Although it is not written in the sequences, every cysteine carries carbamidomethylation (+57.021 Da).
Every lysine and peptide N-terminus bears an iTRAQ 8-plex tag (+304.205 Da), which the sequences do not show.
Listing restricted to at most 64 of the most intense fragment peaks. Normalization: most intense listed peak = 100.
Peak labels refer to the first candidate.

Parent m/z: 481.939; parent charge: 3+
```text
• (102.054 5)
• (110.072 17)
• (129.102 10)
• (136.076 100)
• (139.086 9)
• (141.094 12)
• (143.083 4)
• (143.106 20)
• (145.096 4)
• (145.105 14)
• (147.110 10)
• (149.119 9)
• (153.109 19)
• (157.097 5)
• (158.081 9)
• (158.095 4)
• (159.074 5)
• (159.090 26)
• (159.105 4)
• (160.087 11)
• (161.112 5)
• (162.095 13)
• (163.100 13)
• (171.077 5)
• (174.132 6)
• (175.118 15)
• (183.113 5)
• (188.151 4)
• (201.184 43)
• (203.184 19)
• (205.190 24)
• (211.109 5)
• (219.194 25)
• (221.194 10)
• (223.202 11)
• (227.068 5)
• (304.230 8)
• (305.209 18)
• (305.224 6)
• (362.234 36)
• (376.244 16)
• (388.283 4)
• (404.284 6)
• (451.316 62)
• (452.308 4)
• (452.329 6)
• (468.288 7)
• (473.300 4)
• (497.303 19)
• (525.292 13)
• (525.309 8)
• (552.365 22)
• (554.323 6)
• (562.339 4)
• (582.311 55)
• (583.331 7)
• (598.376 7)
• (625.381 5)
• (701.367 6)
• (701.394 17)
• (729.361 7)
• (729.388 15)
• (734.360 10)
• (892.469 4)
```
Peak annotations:
immonium Y 136.076
b1 362.234
y1 451.316
a2 497.303
b2 525.292
y2 552.365
a3 554.323
b3 582.311
a4 701.394
b4 729.388
Best hit: GYGFYTK (confidence 99%)
PTMs: only the fixed ones
Monoisotopic mass: 1442.8019 Da
Matched intensity: 39%
Bond coverage: 6 of 6
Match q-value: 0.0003
Source protein: complement subcomponent C1r (C1R, A0ABI7YST5)
Protein positions: 729-735
Precursor neutral mass: 1442.795 Da

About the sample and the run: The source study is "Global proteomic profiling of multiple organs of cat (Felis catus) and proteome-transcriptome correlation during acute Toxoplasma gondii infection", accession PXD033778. Biological source: Felis catus. The sample: time: 7 days post-infection. Proteins were proteolysed with trypsin. Spectrometer: TripleTOF 5600.